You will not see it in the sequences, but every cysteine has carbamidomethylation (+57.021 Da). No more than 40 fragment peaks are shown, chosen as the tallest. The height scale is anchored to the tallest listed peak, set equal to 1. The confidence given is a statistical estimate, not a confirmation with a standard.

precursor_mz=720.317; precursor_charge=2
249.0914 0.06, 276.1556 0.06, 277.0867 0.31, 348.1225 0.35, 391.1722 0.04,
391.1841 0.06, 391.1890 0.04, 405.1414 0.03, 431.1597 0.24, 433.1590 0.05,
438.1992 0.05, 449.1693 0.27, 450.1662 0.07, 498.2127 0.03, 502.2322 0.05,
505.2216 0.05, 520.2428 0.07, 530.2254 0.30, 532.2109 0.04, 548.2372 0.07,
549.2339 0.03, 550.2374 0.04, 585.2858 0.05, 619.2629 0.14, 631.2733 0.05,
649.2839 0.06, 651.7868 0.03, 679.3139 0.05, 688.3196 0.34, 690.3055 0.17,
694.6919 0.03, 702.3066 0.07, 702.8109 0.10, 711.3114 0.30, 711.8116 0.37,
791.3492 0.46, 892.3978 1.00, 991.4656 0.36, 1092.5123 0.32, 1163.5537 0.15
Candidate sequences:
- M[+15.9949]EATVTTANNDEK [0.99]
Modified residues: oxidation on M1
Chemical formula: C56H94N16O26S
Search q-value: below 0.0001
Observed mass: 1438.619 Da
Order not shown by the fragments: M1-E2, E12-K13
Peak assignments: y_2 at 276.16; y_3 at 391.18; y_4 at 505.22; y_5 at 619.26; y_6 at 690.31; y_7 at 791.35; y_8 at 892.40; y_9 at 991.47; y_10 at 1092.51; y_11 at 1163.55; b_2 at 277.09; b_3 at 348.12; b_4 at 449.17; b_5 at 548.24; b_6 at 649.28; b_4-18 at 431.16; b_5-18 at 530.23; b_6-64 at 585.29; b_6-18 at 631.27; a_2 at 249.09; a_5 at 520.24; prec-64(2+) at 688.32; prec-18(2+) at 711.31; prec-17(2+) at 711.81

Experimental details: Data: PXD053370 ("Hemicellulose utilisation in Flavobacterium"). Species sampled: Flavobacterium sp. F52. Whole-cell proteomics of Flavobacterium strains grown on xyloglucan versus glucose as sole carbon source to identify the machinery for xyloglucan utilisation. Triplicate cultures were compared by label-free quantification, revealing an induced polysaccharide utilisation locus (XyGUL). Recorded for this sample: strain: DSM2064 (UW101); material: whole cells; medium: minimal A medium with xyloglucan. The protease used was trypsin. Tandem mass spectra were obtained on Orbitrap Fusion.